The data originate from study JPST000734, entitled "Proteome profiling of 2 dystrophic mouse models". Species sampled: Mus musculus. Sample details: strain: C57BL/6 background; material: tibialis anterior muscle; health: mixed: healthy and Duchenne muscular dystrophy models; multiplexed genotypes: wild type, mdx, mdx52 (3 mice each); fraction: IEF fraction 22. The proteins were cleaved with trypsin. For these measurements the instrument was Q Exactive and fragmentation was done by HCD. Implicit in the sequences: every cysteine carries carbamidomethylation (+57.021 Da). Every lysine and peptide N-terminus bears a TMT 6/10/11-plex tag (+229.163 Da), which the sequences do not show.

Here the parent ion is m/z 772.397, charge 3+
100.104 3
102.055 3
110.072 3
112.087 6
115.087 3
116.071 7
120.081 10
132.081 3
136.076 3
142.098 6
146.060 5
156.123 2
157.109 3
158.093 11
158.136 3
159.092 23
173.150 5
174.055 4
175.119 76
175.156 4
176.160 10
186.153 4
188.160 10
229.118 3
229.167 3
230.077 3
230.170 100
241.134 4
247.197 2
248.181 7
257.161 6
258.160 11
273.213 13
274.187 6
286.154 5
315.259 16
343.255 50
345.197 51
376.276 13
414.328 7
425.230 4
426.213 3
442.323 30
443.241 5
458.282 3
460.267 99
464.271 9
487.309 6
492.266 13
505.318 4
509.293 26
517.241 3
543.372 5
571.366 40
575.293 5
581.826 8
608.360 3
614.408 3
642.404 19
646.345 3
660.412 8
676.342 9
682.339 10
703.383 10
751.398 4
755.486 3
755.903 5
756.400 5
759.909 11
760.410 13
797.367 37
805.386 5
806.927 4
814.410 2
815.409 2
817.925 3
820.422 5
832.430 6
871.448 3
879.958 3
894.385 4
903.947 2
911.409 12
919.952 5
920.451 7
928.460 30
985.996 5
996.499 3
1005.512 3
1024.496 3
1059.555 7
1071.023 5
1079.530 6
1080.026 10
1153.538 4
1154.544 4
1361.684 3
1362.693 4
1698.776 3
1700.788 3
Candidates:
1) DFW[Trp->Kynurenin]DNLEKETDWVR	high, 90%
Modifications: oxidation to kynurenine on W3
Calculated monoisotopic mass: 2314.1636 Da
Share of listed intensity explained: 61%
From protein: Apolipoprotein A-I (Apoa1, Q00623)
Protein's organism: Mus musculus
Precursor neutral mass: 2314.169 Da
Residues whose order the peaks leave open: none
Interpreted peaks: y1 at 175.119 | y2 at 274.187 | y3 at 460.267 | y4 at 575.293 | y5 at 676.342 | y6 at 805.386 | y7^2 at 581.826 | y8^2 at 646.345 | y10^2 at 759.909 | y13^2 at 985.996 | b1 at 345.197 | b2 at 492.266 | b3 at 682.339 | b4 at 797.367 | b5 at 911.409 | b6 at 1024.496 | b7 at 1153.538 | b8^2 at 755.903 | b9^2 at 820.422 | b11^2 at 928.460 | y1-H2O at 157.109 | y1-NH3 at 158.093 | y2-NH3 at 257.161 | y3-NH3 at 443.241 | y10-NH3^2 at 751.398 | y12-NH3^2 at 903.947 | b5-NH3 at 894.385 | b11-NH3^2 at 919.952 | a2 at 464.271 | a6 at 996.499 | int(DN) at 230.077 | int(WV-CO) at 258.160 | int(WV) at 286.154 | int(EK) at 487.309 | int(KETD) at 703.383 | immonium E at 102.055 | immonium R-NH3 at 112.087 | immonium F at 120.081 | immonium W at 159.092 | tag ion at 230.170 | b8^2 13C at 756.400 | y10^2 13C at 760.410 | b11-NH3^2 13C at 920.451 | b7 13C at 1154.544